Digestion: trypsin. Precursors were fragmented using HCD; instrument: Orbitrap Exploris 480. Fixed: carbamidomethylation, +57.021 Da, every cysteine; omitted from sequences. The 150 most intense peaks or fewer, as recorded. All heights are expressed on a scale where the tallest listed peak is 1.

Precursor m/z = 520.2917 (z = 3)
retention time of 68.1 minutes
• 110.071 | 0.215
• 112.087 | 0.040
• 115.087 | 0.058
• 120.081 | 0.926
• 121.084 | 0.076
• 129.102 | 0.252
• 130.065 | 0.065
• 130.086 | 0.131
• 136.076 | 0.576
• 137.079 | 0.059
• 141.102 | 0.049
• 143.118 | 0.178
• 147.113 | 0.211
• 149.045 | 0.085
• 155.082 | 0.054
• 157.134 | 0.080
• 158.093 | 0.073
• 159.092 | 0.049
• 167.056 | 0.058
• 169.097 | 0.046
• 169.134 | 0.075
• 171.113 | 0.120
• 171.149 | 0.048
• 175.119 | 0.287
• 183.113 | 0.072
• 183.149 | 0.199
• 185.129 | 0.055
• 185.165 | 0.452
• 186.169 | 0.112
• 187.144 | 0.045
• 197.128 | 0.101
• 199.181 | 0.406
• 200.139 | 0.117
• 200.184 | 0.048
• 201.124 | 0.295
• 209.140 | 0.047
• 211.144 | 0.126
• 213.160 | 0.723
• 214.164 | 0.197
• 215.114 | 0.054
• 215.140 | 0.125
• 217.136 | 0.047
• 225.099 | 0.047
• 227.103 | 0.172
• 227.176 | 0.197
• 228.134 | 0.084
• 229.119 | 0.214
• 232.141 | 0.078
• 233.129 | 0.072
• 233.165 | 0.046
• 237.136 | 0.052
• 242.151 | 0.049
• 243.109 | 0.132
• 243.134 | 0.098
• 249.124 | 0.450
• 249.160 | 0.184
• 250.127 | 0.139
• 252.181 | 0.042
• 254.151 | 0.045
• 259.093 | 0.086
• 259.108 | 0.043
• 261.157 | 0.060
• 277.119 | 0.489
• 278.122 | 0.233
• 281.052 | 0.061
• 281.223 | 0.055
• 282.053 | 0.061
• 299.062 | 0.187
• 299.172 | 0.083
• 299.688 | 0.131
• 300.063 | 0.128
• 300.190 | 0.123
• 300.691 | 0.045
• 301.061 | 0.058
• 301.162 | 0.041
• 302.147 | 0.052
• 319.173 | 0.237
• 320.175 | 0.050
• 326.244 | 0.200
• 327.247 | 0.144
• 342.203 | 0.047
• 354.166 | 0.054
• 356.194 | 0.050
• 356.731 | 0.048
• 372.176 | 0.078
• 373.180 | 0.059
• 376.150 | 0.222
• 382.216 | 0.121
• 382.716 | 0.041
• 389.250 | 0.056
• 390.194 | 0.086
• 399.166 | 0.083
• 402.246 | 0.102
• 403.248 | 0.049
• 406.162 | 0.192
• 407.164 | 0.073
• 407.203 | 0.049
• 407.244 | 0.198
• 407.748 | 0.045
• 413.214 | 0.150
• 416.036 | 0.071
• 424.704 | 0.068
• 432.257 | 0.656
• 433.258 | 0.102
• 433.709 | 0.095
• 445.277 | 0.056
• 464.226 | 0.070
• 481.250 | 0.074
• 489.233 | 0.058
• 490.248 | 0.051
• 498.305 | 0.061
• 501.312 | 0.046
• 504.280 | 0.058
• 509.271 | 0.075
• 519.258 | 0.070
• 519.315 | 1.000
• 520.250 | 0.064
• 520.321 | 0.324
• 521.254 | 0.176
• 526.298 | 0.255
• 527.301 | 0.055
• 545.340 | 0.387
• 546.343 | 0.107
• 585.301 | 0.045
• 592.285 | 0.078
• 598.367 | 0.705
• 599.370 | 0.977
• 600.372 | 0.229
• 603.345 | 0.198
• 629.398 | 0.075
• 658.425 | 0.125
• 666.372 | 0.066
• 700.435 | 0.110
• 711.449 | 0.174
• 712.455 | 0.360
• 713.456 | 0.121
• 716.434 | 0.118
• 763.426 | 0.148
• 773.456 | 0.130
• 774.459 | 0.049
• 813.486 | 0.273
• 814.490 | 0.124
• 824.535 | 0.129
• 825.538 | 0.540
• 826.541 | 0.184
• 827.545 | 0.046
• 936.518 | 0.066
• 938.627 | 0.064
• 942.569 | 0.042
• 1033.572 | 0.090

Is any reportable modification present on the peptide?
No, there is none to report.

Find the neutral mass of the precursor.
1557.853 Da, obtained as 3 × (m/z − 1.00728).

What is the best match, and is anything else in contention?
#1 AVQNIPYDIILSGR [0.99]

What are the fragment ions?
immonium R-NH3 = 112.087; immonium Y = 136.076; immonium Y iso1 = 137.079; a2 = 143.118; y1-NH3 = 158.093; b2 = 171.113; y1 = 175.119; y2-NH3 = 215.114; y2 = 232.141; b3 = 299.172; y3-H2O = 301.162; y3-NH3 = 302.147; y3 = 319.173; y3 iso1 = 320.175; int(DII) = 342.203; int(QNI) = 356.194; int(PYD) = 376.150; b4 = 413.214; y4 = 432.257; y4 iso1 = 433.258; int(IPYD) = 489.233; a5 = 498.305; b5-NH3 = 509.271; b5 = 526.298; b5 iso1 = 527.301; y5 = 545.340; y5 iso1 = 546.343; y6 = 658.425; y7 = 773.456; y7 iso1 = 774.459; y8 = 936.518; y9 = 1033.572
Probable second peptide in the scan: VLILPVGIGR, 2+, precursor 518.85. Ions: b2 = 213.160; b3 = 326.244; y4 = 402.246; y5 = 501.312; y6 = 598.367; y7 = 711.449; y8 = 824.535